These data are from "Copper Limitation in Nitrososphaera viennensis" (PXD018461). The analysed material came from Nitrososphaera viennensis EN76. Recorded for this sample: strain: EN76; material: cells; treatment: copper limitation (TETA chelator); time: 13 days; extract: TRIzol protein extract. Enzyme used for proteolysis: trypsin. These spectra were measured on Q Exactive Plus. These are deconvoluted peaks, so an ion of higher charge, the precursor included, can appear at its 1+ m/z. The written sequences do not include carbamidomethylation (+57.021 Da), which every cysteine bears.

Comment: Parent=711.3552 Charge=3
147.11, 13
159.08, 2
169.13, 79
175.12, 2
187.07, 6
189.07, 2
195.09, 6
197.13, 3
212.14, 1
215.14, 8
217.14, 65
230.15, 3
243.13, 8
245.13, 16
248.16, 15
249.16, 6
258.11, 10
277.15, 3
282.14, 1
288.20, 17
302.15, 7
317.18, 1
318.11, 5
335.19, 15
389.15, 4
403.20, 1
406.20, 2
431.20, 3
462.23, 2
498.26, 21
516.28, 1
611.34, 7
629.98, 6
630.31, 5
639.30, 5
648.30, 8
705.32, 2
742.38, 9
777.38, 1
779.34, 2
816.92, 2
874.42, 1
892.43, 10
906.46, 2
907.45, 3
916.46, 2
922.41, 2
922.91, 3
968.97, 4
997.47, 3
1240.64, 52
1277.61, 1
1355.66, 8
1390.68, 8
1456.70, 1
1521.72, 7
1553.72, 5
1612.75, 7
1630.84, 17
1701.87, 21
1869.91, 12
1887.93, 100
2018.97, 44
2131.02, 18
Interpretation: LMGEAFKDMRNEVIYSTK, high
Modifications: none
Calculated mass: 2131.0442 Da
Precursor error: -0.2 ppm
Intensity explained: 70%
Cleavages seen: 13 of 17
Precursor neutral mass: 2131.044 Da
Stretches of unproven order: M9-V13
Marked peaks:
- y(1), 147.11
- y(2), 248.16
- y(3), 335.19
- y(4), 498.26
- y(5), 611.34
- y(10), 1240.64
- y(11), 1355.66
- y(12)^2+, 742.38
- y(13), 1630.84
- y(14), 1701.87
- y(16), 1887.93
- y(16)^3+, 629.98
- y(17), 2018.97
- b(2), 245.13
- b(3), 302.15
- b(4), 431.20
- b(8), 892.43
- b(13), 1521.72
- y(2)-H2O, 230.15
- y(3)-H2O, 317.18
- y(15)-NH3^2+, 907.45
- y(16)-H2O, 1869.91
- b(8)-H2O, 874.42
- a(2), 217.14
- a(4), 403.20
- internal-GE-CO, 159.08
- internal-GE, 187.07
- internal-MG, 189.07
- internal-IY-CO, 249.16
- internal-GEA, 258.11
- internal-IY, 277.15
- internal-MGE, 318.11
- internal-MGEA, 389.15
- internal-AFKD, 462.23